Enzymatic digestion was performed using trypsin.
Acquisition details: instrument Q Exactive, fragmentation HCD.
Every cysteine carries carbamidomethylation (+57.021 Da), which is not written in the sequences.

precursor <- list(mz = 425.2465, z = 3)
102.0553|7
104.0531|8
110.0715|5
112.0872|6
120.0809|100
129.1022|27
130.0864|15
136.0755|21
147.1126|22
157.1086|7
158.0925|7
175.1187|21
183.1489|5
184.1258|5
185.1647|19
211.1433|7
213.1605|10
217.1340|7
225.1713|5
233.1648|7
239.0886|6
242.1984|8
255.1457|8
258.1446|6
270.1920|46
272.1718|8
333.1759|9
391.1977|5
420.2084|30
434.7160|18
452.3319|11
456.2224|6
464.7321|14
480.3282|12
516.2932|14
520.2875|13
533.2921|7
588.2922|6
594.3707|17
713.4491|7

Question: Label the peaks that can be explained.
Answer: {"y1": 147.11, "y3": 333.18, "y4": 420.21, "y5": 533.29, "b2": 270.19, "b3^2+": 184.13, "b4": 480.33, "b5": 594.37, "y1-H2O": 129.10, "y1-NH3": 130.09, "y2-H2O": 258.14, "b3-H2O^2+": 175.12, "a2": 242.20, "a4": 452.33, "internal LP-CO": 183.15, "internal LP": 211.14, "imm. E": 102.06, "imm. R-NH3": 112.09, "imm. F": 120.08}

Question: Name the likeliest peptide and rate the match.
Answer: RLPLNFLSGEK, confident, 99%

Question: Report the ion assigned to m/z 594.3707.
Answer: At m/z 594.3707 the ion is b5, which denotes the first 5 residues (RLPLN), charge 1+.

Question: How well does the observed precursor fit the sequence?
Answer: m/z (calc) = 425.2470; error = -1.1 ppm.

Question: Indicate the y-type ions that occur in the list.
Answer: y1, y3, y4 and y5.